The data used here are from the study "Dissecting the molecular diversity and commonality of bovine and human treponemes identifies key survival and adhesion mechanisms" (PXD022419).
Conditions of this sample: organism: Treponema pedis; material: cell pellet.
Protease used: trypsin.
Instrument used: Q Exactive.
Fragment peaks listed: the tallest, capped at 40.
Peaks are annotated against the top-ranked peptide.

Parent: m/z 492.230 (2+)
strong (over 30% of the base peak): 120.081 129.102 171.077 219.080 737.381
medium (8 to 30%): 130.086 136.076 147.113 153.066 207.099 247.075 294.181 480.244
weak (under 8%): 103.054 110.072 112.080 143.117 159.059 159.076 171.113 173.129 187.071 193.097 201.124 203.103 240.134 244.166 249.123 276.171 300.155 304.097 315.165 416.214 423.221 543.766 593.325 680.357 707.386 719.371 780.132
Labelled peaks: y1+ = 147.113 | y2+ = 294.181 | y3+ = 423.221 | y4+ = 480.244 | y5+ = 593.325 | y6+ = 680.357 | y7+ = 737.381 | b2+ = 247.075 | b3+ = 304.097 | y1-H2O+ = 129.102 | y1-NH3+ = 130.086 | y2-H2O+ = 276.171 | y7-H2O+ = 719.371 | a2+ = 219.080 | int. IG-CO = 143.117 | int. GE-CO = 159.076 | int. IG = 171.113 | int. SI-CO = 173.129 | int. GE = 187.071 | int. SI = 201.124 | int. IGE = 300.155 | int. GSIG = 315.165 | immonium F = 120.081
Rank 1: DMGSIGEFK
Certainty: 0.99
Other contenders: none in contention
Mods: none
Calculated monoisotopic mass: 982.4430 Da
Share of listed intensity explained: 63%
Backbone bonds with an ion: 7 of 8
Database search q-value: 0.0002
Protein: Dentilisin component prcA like protein (prcA, S5ZVT0)
Precursor neutral mass: 982.445 Da